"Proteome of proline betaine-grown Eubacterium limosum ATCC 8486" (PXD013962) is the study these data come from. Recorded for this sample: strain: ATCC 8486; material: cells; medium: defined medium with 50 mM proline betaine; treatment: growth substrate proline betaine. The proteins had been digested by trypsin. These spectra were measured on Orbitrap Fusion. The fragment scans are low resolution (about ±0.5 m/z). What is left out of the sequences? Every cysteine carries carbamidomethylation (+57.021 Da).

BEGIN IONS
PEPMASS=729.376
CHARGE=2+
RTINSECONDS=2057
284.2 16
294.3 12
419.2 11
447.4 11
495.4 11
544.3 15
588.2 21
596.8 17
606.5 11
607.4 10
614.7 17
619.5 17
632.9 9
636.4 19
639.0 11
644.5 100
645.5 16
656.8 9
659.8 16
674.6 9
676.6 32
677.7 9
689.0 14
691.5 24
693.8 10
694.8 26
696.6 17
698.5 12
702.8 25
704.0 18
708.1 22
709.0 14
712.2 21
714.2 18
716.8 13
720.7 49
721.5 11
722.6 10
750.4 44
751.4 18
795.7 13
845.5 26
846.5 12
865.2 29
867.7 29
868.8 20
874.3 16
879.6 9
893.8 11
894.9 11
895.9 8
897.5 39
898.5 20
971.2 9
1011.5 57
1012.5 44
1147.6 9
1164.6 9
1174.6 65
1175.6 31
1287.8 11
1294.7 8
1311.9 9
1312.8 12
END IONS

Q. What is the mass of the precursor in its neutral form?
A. 1456.737 Da, obtained as 2 × (m/z − 1.00728).

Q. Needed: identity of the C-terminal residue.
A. Lysine, K.

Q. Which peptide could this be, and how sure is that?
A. GILYNFNNDLFK
Confidence in the match: almost certain, 99%

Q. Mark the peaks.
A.
y2	294.3
y5	636.4
y6	750.4
y7	897.5
y8	1011.5
y9	1174.6
y10	1287.8
y10++	644.5
b3	284.2
b4	447.4
b10	1164.6
b5-NH3	544.3
b6-NH3	691.5
b10-NH3	1147.6
b11-NH3	1294.7
precursor-H2O++	720.7
y6 M+1	751.4
y7 M+1	898.5
y8 M+1	1012.5
y9 M+1	1175.6